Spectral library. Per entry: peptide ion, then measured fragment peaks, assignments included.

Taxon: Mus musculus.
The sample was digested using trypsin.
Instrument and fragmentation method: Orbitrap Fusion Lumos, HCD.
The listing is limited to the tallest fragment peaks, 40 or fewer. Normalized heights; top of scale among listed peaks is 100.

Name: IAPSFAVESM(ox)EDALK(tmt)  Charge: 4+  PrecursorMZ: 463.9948
Peak: 120.081 / 12 Imm-F
Peak: 153.066 / 4
Peak: 154.050 / 5
Peak: 157.097 / 4 int(PS-28)
Peak: 157.134 / 9 a2
Peak: 167.082 / 8 int(PS-18)
Peak: 171.076 / 3
Peak: 178.203 / 5
Peak: 185.092 / 9 int(PS)
Peak: 185.128 / 5 b2
Peak: 230.170 / 11 tag ion
Peak: 235.075 / 5 int(SM(ox))
Peak: 264.098 / 3
Peak: 277.086 / 5 int(M(ox)E)
Peak: 314.150 / 15 int(PSF-18)
Peak: 328.096 / 10
Peak: 331.254 / 3
Peak: 332.161 / 13 int(PSF)
Peak: 346.107 / 7 int(ESM(ox)-18)
Peak: 364.117 / 5 int(ESM(ox))
Peak: 374.102 / 3 int(M(ox)ED-18)
Peak: 375.203 / 7
Peak: 376.276 / 100 y1
Peak: 385.187 / 5
Peak: 392.113 / 4 int(M(ox)ED)
Peak: 403.198 / 22 int(APSF)
Peak: 474.235 / 5
Peak: 479.144 / 3 int(SM(ox)ED)
Peak: 488.287 / 3 a5
Peak: 489.360 / 42 y2
Peak: 498.272 / 4 b5-18
Peak: 502.266 / 5 int(PSFAV)
Peak: 516.282 / 4 b5
Peak: 559.324 / 4 a6
Peak: 560.397 / 23 y3
Peak: 587.319 / 5 b6
Peak: 631.308 / 3 int(PSFAVE)
Peak: 675.424 / 11 y4
Peak: 786.456 / 5 y5-18
Peak: 804.466 / 9 y5
Probability correct: 99%

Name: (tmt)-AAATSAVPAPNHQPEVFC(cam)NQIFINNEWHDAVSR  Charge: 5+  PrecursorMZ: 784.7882
Peak: 120.081 / 20 Imm-F
Peak: 141.102 / 8
Peak: 178.201 / 30
Peak: 230.170 / 9 tag ion
Peak: 233.165 / 8
Peak: 262.151 / 8 y2
Peak: 298.174 / 28
Peak: 307.179 / 10
Peak: 342.698 / 12
Peak: 372.244 / 14 b2
Peak: 376.276 / 7
Peak: 403.139 / 8 int(C(cam)NQ)
Peak: 432.257 / 28 y4
Peak: 443.281 / 18 b3
Peak: 477.221 / 18 int(PNHQ)
Peak: 526.319 / 8 b4-18
Peak: 544.330 / 18 b4
Peak: 547.284 / 17 y5
Peak: 613.351 / 52 b5-18
Peak: 631.361 / 54 b5
Peak: 645.310 / 26 int(PAPNHQ)
Peak: 670.821 / 7 y11^2+
Peak: 674.403 / 15 a6
Peak: 684.342 / 27 y6
Peak: 684.388 / 20 b6-18
Peak: 702.398 / 100 b6
Peak: 744.355 / 12 y12^2+
Peak: 752.755 / 8
Peak: 801.466 / 43 b7
Peak: 870.422 / 27 y7
Peak: 970.474 / 12
Peak: 999.462 / 10 y8
Peak: 1113.507 / 15 y9
Peak: 1117.542 / 11
Peak: 1210.525 / 8 y10-17
Peak: 1227.550 / 40 y10
Peak: 1340.634 / 25 y11
Peak: 1487.700 / 30 y12
Peak: 1488.704 / 36 y12 isotope
Peak: 1601.788 / 11
Probability correct: 99%

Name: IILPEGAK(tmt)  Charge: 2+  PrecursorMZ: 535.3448
Peak: 178.202 / 3
Peak: 183.149 / 3 int(LP-28)
Peak: 199.108 / 20 int(PE-28)
Peak: 199.180 / 57 a2
Peak: 211.144 / 3 int(LP)
Peak: 227.103 / 15 int(PE)
Peak: 227.175 / 41 b2
Peak: 230.170 / 12 tag ion
Peak: 284.124 / 5 int(PEG)
Peak: 322.185 / 1
Peak: 327.166 / 1
Peak: 340.260 / 1 b3
Peak: 355.161 / 2 int(PEGA)
Peak: 356.714 / 4 y5-18^2+
Peak: 365.719 / 34 y5^2+
Peak: 376.276 / 25 y1
Peak: 422.261 / 2 y6^2+
Peak: 447.313 / 11 y2
Peak: 473.292 / 2
Peak: 486.325 / 1 y3-18
Peak: 503.332 / 1
Peak: 504.335 / 93 y3
Peak: 572.361 / 2
Peak: 573.302 / 2
Peak: 615.367 / 10 y4-18
Peak: 633.377 / 67 y4
Peak: 643.362 / 4
Peak: 694.409 / 1 b7
Peak: 712.419 / 3 y5-18
Peak: 730.429 / 100 y5
Peak: 843.513 / 10 y6
Probability correct: 99%